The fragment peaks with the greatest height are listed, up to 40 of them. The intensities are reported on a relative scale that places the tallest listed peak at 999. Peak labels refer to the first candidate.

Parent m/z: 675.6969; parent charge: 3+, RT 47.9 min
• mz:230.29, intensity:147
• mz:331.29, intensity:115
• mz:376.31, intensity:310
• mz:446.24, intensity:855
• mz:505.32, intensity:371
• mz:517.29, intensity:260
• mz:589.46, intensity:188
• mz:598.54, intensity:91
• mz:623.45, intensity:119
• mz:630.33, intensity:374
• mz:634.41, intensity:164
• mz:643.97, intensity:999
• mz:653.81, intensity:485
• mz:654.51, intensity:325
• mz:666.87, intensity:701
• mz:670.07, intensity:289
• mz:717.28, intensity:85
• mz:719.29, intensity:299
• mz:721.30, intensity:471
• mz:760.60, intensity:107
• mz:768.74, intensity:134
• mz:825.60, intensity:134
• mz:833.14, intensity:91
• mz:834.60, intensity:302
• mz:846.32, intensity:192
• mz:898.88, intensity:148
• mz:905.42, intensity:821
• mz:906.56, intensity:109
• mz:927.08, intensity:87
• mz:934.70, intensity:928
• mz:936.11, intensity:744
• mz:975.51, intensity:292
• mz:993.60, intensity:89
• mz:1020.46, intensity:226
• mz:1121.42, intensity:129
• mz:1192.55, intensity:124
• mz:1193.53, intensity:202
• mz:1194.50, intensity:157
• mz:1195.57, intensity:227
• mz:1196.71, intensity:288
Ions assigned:
ion	m/z
y1	376.31
y2	505.32
y3	634.41
y6(2+)	589.46
y7(2+)	653.81
y9(2+)	768.74
y10(2+)	833.14
b4	719.29
b10(2+)	825.60
precursor-H2O(3+)	670.07
Putative peptide: [+229.1629]-MENDESVK[+229.1629]EEK[+229.1629] (99%)
Formula: C77[13C]12H148N17[15N]3O30S
Calculated monoisotopic mass: 2024.0705 Da
Precursor error: -0.8 ppm
Matched intensity: 20%
Source protein: Myelin expression factor 2 (Myef2, Q8C854)
Location: 45-55
Protein's organism: Mus musculus
Precursor neutral mass: 2024.069 Da
Order not shown by the fragments: N3-D4, S6-K8

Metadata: The biological material was derived from Mus musculus. Digestion enzyme: trypsin. These are CID spectra. The fragment scans are low resolution (about ±0.5 m/z).